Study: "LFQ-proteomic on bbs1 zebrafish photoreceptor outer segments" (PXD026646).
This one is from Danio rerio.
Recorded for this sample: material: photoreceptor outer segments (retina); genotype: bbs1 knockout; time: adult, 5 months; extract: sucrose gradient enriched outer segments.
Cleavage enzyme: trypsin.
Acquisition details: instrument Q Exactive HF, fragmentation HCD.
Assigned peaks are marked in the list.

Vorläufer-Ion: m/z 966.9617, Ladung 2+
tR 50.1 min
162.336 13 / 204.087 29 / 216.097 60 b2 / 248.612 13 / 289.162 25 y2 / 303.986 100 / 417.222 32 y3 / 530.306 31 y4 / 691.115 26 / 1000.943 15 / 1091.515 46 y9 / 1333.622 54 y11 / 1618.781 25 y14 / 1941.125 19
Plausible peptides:
#1 SQVGDINQGDQNFIQNR (fairly confident)
Modifications: none; Calculated mass: 1931.9086 Da; Intensity explained: 56%; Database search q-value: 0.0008; Source protein: Premelanosome protein a isoform X1 (pmela, A0AC58GPE1); Protein's organism: Danio rerio; Measured neutral mass: 1931.909 Da; Specificity: one end was not made by the enzyme; Order taken from the database: S1-Q2, G4-I6, N7-Q8, G9-F13, N16-R17